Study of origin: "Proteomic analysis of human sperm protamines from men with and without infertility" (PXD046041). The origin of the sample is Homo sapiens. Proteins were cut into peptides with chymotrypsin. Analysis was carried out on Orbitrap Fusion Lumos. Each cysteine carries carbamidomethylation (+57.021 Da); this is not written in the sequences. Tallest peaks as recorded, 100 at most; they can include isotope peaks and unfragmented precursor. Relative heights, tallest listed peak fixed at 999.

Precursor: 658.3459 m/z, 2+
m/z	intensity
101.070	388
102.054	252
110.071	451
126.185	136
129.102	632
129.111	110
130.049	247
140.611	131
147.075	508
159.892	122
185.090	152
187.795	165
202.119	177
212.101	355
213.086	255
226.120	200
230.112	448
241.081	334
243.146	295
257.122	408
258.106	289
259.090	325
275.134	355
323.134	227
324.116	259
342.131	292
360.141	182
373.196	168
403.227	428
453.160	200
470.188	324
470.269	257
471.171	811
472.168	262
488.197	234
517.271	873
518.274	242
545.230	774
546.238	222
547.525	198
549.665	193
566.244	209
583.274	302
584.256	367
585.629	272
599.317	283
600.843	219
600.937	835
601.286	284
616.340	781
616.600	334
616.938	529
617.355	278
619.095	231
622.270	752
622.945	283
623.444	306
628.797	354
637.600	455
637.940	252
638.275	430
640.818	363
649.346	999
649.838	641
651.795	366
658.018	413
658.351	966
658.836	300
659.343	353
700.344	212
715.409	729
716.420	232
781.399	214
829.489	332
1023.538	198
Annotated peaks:
  147.075 y1
  275.134 y2
  403.227 y3
  517.271 y4
  616.340 y5
  715.409 y6
  230.112 b2
  488.197 b4
  601.286 b5
  700.344 b6
  130.049 y1-NH3
  257.122 y2-H2O
  258.106 y2-NH3
  599.317 y5-NH3
  470.269 y8-H2O^2
  212.101 b2-H2O
  213.086 b2-NH3
  342.131 b3-NH3
  470.188 b4-H2O
  471.171 b4-NH3
  583.274 b5-H2O
  584.256 b5-NH3
  781.399 b7-H2O
  1023.538 b9-H2O
  101.070 a1
  202.119 a2
  649.346 precursor-H2O^2
  649.838 precursor-NH3^2
  241.081 internal-EE-H2O
  243.146 internal-NK
  259.090 internal-EE
  360.141 internal-TEE
  102.054 immonium E
  518.274 y4 isotope
Leading candidate: QTEELVVNKQQ
Certainty: confident, 99%
Modifications: none | Theoretical neutral mass: 1314.6779 Da | Precursor mass error: -0.5 ppm | Bond coverage: 8 of 10 | Protein match: Semenogelin-2 (SEMG2, Q02383) | Position in protein: 197-207 | Neutral mass: 1314.677 Da | Termini: one end was not made by the enzyme | Residues whose order the peaks leave open: Q1-T2